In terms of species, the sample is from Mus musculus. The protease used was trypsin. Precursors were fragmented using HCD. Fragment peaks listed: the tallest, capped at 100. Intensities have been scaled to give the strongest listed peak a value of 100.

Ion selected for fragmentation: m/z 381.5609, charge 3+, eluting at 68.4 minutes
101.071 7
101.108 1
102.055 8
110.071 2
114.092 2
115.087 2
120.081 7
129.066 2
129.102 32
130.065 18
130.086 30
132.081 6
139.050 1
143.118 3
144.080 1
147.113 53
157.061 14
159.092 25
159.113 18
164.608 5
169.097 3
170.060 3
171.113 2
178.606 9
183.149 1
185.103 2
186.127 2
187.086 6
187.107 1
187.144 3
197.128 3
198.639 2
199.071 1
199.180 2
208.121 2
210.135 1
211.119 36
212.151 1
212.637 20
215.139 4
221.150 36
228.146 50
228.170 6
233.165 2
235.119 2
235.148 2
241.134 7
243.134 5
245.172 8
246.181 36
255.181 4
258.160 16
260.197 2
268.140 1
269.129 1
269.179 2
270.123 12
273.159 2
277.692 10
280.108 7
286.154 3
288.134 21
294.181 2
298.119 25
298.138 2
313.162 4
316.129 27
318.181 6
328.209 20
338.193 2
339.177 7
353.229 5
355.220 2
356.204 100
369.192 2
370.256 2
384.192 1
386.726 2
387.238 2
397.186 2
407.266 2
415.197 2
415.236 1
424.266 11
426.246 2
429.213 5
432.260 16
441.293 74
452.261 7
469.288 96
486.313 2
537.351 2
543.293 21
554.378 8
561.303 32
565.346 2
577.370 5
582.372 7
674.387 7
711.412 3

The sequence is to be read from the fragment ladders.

The precursor has m/z 381.5609 and charge 3+, which gives a neutral mass of 1141.661 Da.

Beginning at water plus a proton (19.018), read the y ions from the C-terminus:
y1 147.113: +128.095 = K
y2 246.181: +99.068 = V
y3 432.260: +186.079 = W
y4 561.303: +129.043 = E
y5 674.387: +113.084 = L/I
Step from the last y ion to MH+: 468.28 = a gap that this step does not resolve

The b series is read from the N-terminus and starts from a proton (1.007):
b2 228.146: +227.139 = a gap consistent with A + R, or L/I + N, or Q + V
b3 356.204: +128.058 = Q
b4 469.288: +113.084 = L/I
b5 582.372: +113.084 = L/I
b6 711.412: +129.040 = E
Between the last b ion and the whole peptide (MH+ - H2O): 413.25 = a gap that this step does not resolve

These steps get as far as [gap 227.139]QLLEWVK, leaving the gaps open. Leu and Ile weigh the same, so both are written L.

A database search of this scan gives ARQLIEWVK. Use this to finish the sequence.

Gap 227.139 -> AR (227.138)
The peptide's calculated mass is 1141.661 Da.

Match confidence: 99%
Peaks accounted for:
y1: 147.113
y2: 246.181
y3: 432.260
y4: 561.303
y5: 674.387
b2: 228.146
b3: 356.204
b3++: 178.606
b4: 469.288
b4++: 235.148
b5: 582.372
b6: 711.412
y1-H2O: 129.102
y1-NH3: 130.086
y2-H2O: 228.170
y3-NH3: 415.236
y3-NH3++: 208.121
y4-H2O: 543.293
b2-H2O: 210.135
b2-NH3: 211.119
b3-H2O: 338.193
b3-NH3: 339.177
b4-NH3: 452.261
b5-NH3: 565.346
a3: 328.209
a4: 441.293
a5: 554.378
internal-IE-CO: 215.139
internal-IE: 243.134
internal-WV-CO: 258.160
internal-WV: 286.154
internal-EW-CO: 288.134
internal-EW-H2O: 298.119
internal-EW: 316.129
internal-EWV-H2O: 397.186
internal-EWV: 415.197
internal-IEW: 429.213
immonium Q: 101.071
immonium K: 101.108
immonium E: 102.055
immonium W: 159.092